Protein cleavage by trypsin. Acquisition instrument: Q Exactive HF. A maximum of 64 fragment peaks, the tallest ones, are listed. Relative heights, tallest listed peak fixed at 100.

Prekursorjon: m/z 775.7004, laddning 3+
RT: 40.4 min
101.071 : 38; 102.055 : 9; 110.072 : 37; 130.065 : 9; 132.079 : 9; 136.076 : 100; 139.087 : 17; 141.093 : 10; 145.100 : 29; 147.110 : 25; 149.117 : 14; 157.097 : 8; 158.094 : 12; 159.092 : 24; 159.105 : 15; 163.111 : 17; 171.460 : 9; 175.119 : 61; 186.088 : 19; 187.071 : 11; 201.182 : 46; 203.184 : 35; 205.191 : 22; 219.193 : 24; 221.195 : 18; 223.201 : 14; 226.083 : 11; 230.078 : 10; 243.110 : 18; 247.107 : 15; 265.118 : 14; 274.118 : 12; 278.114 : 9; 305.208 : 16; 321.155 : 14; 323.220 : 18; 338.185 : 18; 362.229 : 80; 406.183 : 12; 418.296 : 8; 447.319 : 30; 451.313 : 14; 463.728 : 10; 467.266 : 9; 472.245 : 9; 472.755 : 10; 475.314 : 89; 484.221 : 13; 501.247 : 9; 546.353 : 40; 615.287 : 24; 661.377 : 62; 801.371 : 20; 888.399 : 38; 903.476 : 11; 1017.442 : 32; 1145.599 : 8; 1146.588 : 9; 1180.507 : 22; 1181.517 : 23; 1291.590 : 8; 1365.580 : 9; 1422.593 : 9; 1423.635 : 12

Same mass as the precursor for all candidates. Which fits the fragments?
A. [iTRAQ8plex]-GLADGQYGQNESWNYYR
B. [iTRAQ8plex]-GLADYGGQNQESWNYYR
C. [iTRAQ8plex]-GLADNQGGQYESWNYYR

Select C ([iTRAQ8plex]-GLADNQGGQYESWNYYR).

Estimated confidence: 99%
Interpreted peaks: 101.071 (imm Q); 102.055 (imm E); 136.076 (imm Y); 158.094 (y1-NH3); 159.092 (imm W); 175.119 (y1); 186.088 (QG internal); 187.071 (AD internal); 230.078 (DN internal); 243.110 (NQ internal); 274.118 (SW internal); 278.114 (NY internal); 321.155 (y2-NH3); 338.185 (y2); 362.229 (b1); 447.319 (a2); 475.314 (b2); 484.221 (y3-NH3); 501.247 (y3); 546.353 (b3); 615.287 (y4); 661.377 (b4); 801.371 (y5); 888.399 (y6); 903.476 (b6); 1017.442 (y7); 1145.599 (b9); 1180.507 (y8); 1181.517 (y8 isotope); 1365.580 (y10); 1422.593 (y11)